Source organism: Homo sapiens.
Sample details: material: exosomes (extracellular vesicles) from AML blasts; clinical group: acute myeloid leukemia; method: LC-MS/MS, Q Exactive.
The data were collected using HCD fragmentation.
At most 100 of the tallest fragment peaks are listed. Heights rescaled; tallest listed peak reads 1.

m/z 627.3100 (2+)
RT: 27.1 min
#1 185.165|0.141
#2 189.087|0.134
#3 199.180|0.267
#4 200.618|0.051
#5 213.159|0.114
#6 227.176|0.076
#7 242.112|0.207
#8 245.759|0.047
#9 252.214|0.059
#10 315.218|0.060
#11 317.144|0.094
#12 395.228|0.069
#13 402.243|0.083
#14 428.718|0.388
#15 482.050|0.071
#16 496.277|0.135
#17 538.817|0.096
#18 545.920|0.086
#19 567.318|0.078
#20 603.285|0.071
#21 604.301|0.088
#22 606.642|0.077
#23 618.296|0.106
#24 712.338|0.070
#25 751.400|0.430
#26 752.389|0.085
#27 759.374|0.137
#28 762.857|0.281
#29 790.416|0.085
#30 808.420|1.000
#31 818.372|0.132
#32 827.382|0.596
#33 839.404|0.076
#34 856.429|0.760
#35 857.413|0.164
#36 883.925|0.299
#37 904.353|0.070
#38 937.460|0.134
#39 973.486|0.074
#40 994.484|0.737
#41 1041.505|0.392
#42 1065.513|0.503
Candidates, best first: {"TSAGEGPSATFTK": "very high, 99%"}
Modified residues: none | Elemental formula: C53H84N14O21 | Error: +9.5 ppm | Explained intensity: 43% | From protein: Oncostatin-M-specific receptor subunit beta (OSMR, Q99650) | Protein positions: 718-730 | Protein's organism: Homo sapiens | Residues the ladder does not order: T1-S2, P7-S8, F11-K13
Matched peaks:
b2: 189.087
b3-18: 242.112
b4: 317.144
y3: 395.228
y4: 496.277
y5: 567.318
parent-18^2+: 618.296
y7: 751.400
y8-18: 790.416
y8: 808.420
y9: 937.460
y10: 994.484
y11: 1065.513